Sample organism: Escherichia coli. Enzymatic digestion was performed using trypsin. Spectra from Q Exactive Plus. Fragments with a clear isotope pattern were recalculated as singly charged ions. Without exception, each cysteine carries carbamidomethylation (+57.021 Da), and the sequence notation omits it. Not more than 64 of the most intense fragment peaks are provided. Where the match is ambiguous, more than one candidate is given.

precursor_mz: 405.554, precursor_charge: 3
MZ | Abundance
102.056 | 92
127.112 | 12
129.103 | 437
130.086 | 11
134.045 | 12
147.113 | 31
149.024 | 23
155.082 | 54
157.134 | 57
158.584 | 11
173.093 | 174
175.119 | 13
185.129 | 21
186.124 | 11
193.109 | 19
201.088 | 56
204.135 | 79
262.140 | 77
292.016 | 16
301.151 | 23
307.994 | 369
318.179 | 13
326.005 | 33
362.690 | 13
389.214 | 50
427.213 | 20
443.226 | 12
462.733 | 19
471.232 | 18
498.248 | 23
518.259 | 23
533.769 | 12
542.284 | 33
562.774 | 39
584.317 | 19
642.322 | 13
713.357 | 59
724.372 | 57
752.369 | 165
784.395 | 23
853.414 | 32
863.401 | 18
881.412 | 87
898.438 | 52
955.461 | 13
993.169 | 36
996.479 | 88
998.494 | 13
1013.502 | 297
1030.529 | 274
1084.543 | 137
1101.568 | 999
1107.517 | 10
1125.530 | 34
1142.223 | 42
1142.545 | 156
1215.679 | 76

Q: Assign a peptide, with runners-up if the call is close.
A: IANRELEANGK
ID confidence: firm, 99%

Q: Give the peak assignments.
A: 102.06 = Imm-E; 129.10 = y(1)-H2O; 130.09 = y(1)-NH3; 147.11 = y(1); 157.13 = a(2); 173.09 = int EA-CO; 185.13 = b(2); 186.12 = y(2)-H2O; 201.09 = int EA; 204.14 = y(2); 301.15 = y(3)-NH3; 318.18 = y(3); 389.21 = y(4); 471.23 = int ANRE; 518.26 = y(5); 542.28 = y(10)-H2O++; 584.32 = b(5); 1013.50 = y(9)-NH3; 1030.53 = y(9); 1084.54 = y(10)-NH3; 1101.57 = y(10)

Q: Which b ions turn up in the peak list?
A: b2 and b5.